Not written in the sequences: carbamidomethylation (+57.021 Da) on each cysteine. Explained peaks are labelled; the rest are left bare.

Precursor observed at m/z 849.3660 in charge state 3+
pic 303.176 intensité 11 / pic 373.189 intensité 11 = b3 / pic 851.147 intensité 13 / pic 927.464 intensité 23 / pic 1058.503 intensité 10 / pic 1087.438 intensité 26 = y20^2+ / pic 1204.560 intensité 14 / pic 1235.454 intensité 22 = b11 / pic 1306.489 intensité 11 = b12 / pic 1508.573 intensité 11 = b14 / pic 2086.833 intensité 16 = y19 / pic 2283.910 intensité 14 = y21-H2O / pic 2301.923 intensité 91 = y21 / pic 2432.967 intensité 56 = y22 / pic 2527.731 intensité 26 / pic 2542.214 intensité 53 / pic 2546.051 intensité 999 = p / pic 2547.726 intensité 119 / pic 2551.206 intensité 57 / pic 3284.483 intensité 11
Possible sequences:
  IMQSSSEVGYDAMAGDFVNMVEK, carrying a potassium ion in place of a proton (+37.956 Da) at an undetermined site	tentative
Neutral mass: 2545.076 Da

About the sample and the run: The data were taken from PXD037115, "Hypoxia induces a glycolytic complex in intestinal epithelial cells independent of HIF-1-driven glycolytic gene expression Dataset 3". The sample was obtained from Homo sapiens. The study asks how hypoxia promotes glycolysis beyond HIF-1-driven transcription of glycolytic enzymes. Rate-limiting glycolytic enzymes were immunoprecipitated from Caco-2 intestinal epithelial cells kept in normoxia or hypoxia (1% O2), and their interactomes were analysed by mass spectrometry. The sample: strain: Caco-2; material: cells. Proteins were proteolysed with trypsin. The mass spectrometer used for acquisition was Q Exactive. These are deconvoluted peaks, so an ion of higher charge, the precursor included, can appear at its 1+ m/z.